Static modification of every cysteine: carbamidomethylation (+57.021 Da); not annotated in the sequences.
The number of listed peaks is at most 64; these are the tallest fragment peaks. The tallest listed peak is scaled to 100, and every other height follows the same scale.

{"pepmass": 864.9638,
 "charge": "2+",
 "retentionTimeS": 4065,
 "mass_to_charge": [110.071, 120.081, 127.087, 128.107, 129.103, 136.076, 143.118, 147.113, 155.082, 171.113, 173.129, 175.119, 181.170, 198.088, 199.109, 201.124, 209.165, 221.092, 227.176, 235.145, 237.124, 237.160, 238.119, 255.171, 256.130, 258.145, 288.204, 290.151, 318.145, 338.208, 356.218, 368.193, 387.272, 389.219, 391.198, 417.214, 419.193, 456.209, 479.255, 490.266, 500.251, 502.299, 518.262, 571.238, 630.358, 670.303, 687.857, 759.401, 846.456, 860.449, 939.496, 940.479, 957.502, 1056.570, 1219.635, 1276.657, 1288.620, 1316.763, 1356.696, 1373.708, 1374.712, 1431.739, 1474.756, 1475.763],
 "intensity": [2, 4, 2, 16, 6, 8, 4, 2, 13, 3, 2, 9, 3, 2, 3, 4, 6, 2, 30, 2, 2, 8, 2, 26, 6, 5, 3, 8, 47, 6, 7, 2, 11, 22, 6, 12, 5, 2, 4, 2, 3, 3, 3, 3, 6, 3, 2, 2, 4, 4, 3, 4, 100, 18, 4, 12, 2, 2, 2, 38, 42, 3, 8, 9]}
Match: (+42.01)-LVTPGYVPTEQDVLR (near certain)
Molecular formula: C78H125N19O25
Theoretical neutral mass: 1727.9094 Da
Precursor mass error: +2.1 ppm
Bond coverage: 13 of 14
Protein match: Guanine nucleotide-binding protein G(t) subunit alpha-1 (GNAT1, P11488)
Position in protein: 158-172
Protein's organism: Homo sapiens
Stretches of unproven order: L1-V2
Assigned peaks:
y(1) +R: 175.12
y(2) +L: 288.20
y(3) +V: 387.27
y(4) +D: 502.30
y(5) +Q: 630.36
y(6) +E: 759.40
y(7) +T: 860.45
y(8) +P: 957.50
y(8)(2+): 479.26
y(9) +V: 1056.57
y(10) +Y: 1219.64
y(11) +G: 1276.66
y(12) +P: 1373.71
y(13) +T: 1474.76
b(2) +(+42.01)-LV: 255.17
b(3) +T: 356.22
y(8)-18: 939.50
y(8)-17: 940.48
b(2)-18: 237.16
b(3)-18: 338.21
a(1): 128.11
a(2): 227.18
int PG-28: 127.09
int PG: 155.08
int TP-28: 171.11
int VT-28: 173.13
int TP: 199.11
int VT: 201.12
int GY: 221.09
int TPG-18: 238.12
int TPG: 256.13
int PGY: 318.15
int PGYV: 417.21
int TPGY: 419.19
int PTEQ: 456.21
int PTEQD: 571.24
int PTEQDV: 670.30
Y immonium: 136.08
y(12)+i: 1374.71
y(13)+i: 1475.76

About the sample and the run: Organism(s): Homo sapiens. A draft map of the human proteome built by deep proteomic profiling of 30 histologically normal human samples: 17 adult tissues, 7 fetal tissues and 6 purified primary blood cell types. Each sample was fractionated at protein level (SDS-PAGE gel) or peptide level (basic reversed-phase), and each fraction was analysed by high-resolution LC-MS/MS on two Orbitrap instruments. Conditions of this sample: clinical group: histologically normal; time: adult; material: retina; extract: SDS-PAGE gel protein fractionation; method: gel fractionation, LTQ Orbitrap Elite; fraction: 16. Digest: trypsin. Which fragmentation method? HCD.